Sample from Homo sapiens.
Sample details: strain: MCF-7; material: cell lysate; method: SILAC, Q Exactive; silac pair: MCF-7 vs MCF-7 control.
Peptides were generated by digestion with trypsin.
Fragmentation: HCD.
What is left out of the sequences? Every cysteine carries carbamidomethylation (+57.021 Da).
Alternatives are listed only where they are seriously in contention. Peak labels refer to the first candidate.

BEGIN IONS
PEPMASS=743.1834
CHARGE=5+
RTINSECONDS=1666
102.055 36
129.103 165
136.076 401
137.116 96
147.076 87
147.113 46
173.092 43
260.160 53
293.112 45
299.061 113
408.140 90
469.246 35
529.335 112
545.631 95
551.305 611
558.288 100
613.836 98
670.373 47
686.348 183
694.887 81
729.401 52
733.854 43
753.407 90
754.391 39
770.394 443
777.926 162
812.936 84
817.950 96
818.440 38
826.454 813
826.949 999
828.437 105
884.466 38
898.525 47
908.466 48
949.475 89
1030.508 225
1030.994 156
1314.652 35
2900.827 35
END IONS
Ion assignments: 147.113 y1 +K, 529.335 y5, 898.525 y9, 777.926 y15^2, 826.454 y16^2 +P, 551.305 y16^3, 173.092 b2 +TA, 1314.652 b13, 686.348 b14^2 +G, 770.394 b16^2 +PA, 908.466 b18^2 +LY, 1030.508 b20^2 +ED, 129.103 y1-H2O, 817.950 y16-NH3^2, 293.112 YE internal, 408.140 YED internal, 102.055 imm E, 136.076 imm Y, 826.949 y16^2 iso1
Candidates: {"TAAKKNDKEAAGEGPALYEDPPDQKTSPSGKPATLK selected as M+1": "90%"}
Elemental formula: C160H260N44O57
Monoisotopic mass: 3709.8799 Da
Explained intensity: 75%
Stretches of unproven order: T1-A2, A3-E13, P15-A16, L17-Y18, E19-D20, P22-S27, P28-K31, P32-L35